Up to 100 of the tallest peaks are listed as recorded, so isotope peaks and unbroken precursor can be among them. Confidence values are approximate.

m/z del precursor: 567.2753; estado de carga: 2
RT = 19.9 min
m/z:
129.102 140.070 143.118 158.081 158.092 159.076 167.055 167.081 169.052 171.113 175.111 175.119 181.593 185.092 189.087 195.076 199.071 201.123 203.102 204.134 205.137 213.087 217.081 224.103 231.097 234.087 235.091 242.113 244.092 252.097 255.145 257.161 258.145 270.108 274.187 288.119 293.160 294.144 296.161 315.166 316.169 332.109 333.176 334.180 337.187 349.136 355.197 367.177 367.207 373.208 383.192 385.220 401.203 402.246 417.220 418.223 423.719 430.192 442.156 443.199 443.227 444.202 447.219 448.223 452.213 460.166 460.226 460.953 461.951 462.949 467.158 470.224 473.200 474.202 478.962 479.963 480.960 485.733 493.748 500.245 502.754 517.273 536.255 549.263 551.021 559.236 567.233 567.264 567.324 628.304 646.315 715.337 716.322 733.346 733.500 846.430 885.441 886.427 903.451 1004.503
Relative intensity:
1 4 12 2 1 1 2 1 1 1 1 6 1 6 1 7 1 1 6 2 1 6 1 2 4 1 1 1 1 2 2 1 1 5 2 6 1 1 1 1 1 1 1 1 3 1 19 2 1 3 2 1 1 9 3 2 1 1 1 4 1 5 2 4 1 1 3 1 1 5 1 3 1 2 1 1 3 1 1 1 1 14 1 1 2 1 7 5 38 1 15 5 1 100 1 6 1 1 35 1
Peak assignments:
int(GI-CO)	143.118
y1-NH3	158.092
int(TG)	159.076
int(GI)	171.113
y1	175.119
int(SE-CO)	189.087
int(SE-H2O)	199.071
int(IS)	201.123
a2	203.102
b2-H2O	213.087
int(SE)	217.081
b2	231.097
int(DQ)	244.092
y2-NH3	257.161
int(GIS)	258.145
b3-H2O	270.108
y2	274.187
b3	288.119
int(SED)	332.109
y6^2	367.177
a4	373.208
b4-H2O	383.192
y3-NH3	385.220
b4	401.203
y3	402.246
y7^2	423.719
y8-H2O^2	443.227
int(SEDQ)	460.166
b5-H2O	470.224
y9-H2O^2	493.748
y4-NH3	500.245
y9^2	502.754
y4	517.273
y5-H2O	628.304
y5	646.315
y6-H2O	715.337
y6-NH3	716.322
y6	733.346
y7	846.430
y8-H2O	885.441
y8-NH3	886.427
y8	903.451
y9	1004.503
Candidate: ETGISEDQVR, very high, 99%
Formula: C45H76N14O20; Theoretical neutral mass: 1132.5360 Da; Matched intensity: 63%; Bond coverage: 9 of 9; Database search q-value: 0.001; Order taken from the database: none

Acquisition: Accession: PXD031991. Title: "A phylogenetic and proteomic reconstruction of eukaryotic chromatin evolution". The peptides result from digestion with trypsin. MS/MS on Orbitrap Fusion Lumos, fragmentation by HCD.